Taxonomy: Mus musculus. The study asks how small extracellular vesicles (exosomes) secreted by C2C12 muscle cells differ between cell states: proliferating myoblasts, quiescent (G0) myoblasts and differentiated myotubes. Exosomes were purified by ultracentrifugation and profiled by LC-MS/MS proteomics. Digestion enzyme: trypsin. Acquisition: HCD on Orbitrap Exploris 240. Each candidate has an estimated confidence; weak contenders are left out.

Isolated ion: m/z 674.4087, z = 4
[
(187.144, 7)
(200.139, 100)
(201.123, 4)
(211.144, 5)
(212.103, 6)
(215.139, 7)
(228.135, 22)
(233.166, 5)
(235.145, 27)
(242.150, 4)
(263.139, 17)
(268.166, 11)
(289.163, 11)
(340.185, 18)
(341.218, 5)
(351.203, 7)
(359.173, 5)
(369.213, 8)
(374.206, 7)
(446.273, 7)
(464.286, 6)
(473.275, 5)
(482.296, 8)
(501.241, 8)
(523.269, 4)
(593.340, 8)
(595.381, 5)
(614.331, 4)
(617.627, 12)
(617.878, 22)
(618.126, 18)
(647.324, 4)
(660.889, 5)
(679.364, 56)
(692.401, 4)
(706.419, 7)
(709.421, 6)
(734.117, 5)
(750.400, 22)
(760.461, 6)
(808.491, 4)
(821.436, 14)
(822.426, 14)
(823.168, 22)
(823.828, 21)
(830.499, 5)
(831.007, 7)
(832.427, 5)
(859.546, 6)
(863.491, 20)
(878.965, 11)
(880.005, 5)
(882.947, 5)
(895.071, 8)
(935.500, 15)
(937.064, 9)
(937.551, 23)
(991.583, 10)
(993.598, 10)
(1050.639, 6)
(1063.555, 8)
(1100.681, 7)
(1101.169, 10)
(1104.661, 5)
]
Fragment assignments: 679.364: y7 | 340.185: y7²⁺ | 750.400: y8 +A | 863.491: y9 +L | 991.583: y10 +K | 1104.661: y11 +L | 482.296: y14³⁺ +LNI | 830.499: y16²⁺ +SK | 937.064: y18²⁺ +NV | 993.598: y19²⁺ +L | 1100.681: y21²⁺ +TL | 734.117: y21³⁺ | 823.168: y24³⁺ +PGI | 617.627: y24⁴⁺ | 228.135: b2 +NI | 709.421: b7 | 692.401: b7-NH3 | 200.139: a2 | 187.144: internal IT-CO | 211.144: internal IP | 212.103: internal PGG | 215.139: internal IT | 268.166: internal IPG | 341.218: internal LLN | 369.213: internal PGIT | 595.381: internal PGITLL | 617.878: y24⁴⁺+i | 618.126: y24⁴⁺+2i | 831.007: y16²⁺+i
Sequences that fit:
  NIPGITLLNVSKLNILKLAPGGHVGR (90%)
PTMs: none | Calculated monoisotopic mass: 2693.6068 Da | Precursor error: -0.4 ppm | Bonds covered: 11 of 25 | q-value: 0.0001 | Organism: Mus musculus | Observed mass: 2693.606 Da | Order taken from the database: N1-I2, P3-I5, T6-L7, N9-V10, S11-K12, L13-I15, P20-R26
Probable co-eluting peptide: LGLQNDLFSLAR (2+, m/z 673.88): 446.273: y4 | 593.340: y5 | 935.500: y8 | 1063.555: y9